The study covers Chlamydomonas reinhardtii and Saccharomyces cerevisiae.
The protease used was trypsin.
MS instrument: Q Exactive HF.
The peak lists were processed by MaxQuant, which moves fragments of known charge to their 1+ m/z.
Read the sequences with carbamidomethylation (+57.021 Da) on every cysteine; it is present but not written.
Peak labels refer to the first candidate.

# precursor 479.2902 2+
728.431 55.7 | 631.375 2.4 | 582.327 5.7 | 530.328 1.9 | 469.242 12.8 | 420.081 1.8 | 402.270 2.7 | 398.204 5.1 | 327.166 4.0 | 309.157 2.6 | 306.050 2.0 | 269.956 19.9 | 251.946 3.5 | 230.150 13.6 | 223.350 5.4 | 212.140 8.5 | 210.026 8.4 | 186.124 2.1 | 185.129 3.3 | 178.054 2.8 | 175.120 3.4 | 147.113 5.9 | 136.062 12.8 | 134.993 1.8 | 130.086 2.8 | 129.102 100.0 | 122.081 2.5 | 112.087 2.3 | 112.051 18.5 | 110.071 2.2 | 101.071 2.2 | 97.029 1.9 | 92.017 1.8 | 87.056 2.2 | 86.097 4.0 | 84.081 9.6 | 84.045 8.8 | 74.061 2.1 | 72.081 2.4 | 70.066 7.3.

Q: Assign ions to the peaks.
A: 147.113 = y1; 402.270 = y4; 530.328 = y5; 631.375 = y6; 728.431 = y7; 230.150 = b2; 129.102 = y1-H2O; 130.086 = y1-NH3; 212.140 = b2-H2O; 74.061 = a1; 309.157 = int PTQ-H2O; 327.166 = int PTQ; 398.204 = int PTQA; 469.242 = int PTQAA; 582.327 = int PTQAAI; 70.066 = imm P; 84.045 = imm Q-NH3; 84.081 = imm K-NH3; 86.097 = imm L/I; 101.071 = imm Q

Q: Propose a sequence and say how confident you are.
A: TKPTQAAIK
How sure: secure, 99%

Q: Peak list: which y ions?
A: y1, y4, y5, y6 and y7.

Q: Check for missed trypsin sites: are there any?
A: Missed cleavages: none.

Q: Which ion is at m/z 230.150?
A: m/z: 230.150 | Ion: b2 | Description: the first 2 residues (TK), charge 1+

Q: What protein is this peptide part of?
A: CTP synthase 1 (URA7, P28274, Saccharomyces cerevisiae), residues 192 to 200 (other genes whose proteins hold it: 1).